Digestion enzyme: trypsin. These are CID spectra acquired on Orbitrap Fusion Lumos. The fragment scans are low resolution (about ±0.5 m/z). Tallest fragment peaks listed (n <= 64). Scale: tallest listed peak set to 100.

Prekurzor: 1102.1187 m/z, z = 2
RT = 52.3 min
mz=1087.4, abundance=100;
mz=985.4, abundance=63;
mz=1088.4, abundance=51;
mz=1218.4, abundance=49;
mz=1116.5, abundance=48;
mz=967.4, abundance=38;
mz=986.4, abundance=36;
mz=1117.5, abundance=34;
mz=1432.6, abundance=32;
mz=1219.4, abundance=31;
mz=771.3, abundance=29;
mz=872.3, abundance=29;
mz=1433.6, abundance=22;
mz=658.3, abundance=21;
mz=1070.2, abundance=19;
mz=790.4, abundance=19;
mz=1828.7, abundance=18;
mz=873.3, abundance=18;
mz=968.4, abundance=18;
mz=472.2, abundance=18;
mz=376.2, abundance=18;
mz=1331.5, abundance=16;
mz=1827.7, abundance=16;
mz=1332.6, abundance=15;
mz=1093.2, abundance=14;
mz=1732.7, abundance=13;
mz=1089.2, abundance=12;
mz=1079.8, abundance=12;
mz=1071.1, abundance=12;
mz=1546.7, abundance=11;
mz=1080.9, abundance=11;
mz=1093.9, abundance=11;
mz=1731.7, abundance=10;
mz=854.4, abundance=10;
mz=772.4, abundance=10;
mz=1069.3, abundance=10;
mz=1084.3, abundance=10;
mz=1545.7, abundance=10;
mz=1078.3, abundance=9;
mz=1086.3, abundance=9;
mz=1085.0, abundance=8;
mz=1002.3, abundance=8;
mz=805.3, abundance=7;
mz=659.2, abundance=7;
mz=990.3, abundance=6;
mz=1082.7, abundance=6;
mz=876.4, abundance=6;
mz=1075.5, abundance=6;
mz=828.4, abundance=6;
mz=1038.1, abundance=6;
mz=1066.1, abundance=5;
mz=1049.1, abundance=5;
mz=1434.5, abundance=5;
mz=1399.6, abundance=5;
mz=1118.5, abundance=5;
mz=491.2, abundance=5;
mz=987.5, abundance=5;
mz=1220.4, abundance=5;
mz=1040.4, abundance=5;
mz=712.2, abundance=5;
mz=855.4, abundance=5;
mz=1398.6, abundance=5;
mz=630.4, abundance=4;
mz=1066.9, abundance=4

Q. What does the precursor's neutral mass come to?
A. Taking the proton mass 1.00728 off the m/z and then multiplying by 2 gives 2202.223 Da.

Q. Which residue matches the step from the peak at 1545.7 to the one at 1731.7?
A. The distance between the peaks is 186.0, which fits the residue mass of tryptophan (W), 186.1.

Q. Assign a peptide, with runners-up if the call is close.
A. [TMT6plex]-LEWLTLMPNASNLDK[TMT6plex], 99%

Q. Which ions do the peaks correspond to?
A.
376.2	y(1)
472.2	b(2)
491.2	y(2)
630.4	a(3)
658.3	b(3)
659.2	b(3) 13C
771.3	b(4)
772.4	b(4) 13C
805.3	y(5)
854.4	b(5)-H2O
872.3	b(5)
873.3	b(5) 13C
876.4	y(6)
967.4	b(6)-H2O
968.4	b(6)-H2O 13C
985.4	b(6)
986.4	b(6) 13C
990.3	y(7)
1087.4	y(8)
1088.4	y(8) 13C
1093.2	precursor-H2O++
1116.5	b(7)
1117.5	b(7) 13C
1218.4	y(9)
1219.4	y(9) 13C
1331.5	y(10)
1332.6	y(10) 13C
1398.6	b(10)
1432.6	y(11)
1433.6	y(11) 13C
1545.7	y(12)
1546.7	y(12) 13C
1731.7	y(13)
1732.7	y(13) 13C
1827.7	b(14)
1828.7	b(14) 13C

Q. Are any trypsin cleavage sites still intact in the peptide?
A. No missed cleavages.

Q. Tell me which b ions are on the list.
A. b2, b3, b4, b5, b6, b7, b10 and b14.

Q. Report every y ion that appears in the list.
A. y1, y2, y5, y6, y7, y8, y9, y10, y11, y12 and y13.